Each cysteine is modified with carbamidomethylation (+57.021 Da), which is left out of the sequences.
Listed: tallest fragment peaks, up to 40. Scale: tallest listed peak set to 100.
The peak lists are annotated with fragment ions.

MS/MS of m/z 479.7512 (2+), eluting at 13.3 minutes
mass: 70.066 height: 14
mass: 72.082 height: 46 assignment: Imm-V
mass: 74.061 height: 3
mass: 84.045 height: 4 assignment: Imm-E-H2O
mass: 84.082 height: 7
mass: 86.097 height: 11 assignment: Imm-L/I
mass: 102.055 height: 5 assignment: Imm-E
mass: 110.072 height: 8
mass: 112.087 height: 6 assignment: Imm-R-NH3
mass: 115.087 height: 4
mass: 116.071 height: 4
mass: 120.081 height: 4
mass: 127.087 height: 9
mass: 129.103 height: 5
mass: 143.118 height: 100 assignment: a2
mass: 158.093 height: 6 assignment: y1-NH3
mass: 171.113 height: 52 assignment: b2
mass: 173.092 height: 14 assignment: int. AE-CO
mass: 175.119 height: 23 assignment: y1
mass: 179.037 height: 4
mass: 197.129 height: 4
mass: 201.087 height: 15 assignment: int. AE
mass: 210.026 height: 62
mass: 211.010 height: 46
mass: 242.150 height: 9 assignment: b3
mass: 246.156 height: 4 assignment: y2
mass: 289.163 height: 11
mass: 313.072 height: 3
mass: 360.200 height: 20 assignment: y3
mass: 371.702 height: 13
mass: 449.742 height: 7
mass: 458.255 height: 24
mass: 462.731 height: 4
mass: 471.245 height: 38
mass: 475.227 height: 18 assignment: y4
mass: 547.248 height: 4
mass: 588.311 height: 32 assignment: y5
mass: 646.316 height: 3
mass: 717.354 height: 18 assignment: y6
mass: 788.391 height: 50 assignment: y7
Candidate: AVAEIDNAR (99%)
Mods: none
Monoisotopic mass: 957.4880 Da
Intensity explained: 61%
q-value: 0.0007
From protein: Putative RND-type efflux transporter, membrane-fusion protein (NITINOP_0715, A0A0S4KR91)
Organism: Candidatus Nitrospira
Neutral mass: 957.488 Da
Order taken from the database: A1-V2

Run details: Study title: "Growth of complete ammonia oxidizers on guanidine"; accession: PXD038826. Material from Candidatus Nitrospira inopinata was analysed. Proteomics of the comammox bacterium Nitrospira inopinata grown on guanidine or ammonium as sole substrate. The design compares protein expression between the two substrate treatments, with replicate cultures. Peptides were generated by digestion with trypsin. Tandem mass spectra were obtained on Q Exactive HF by means of HCD fragmentation.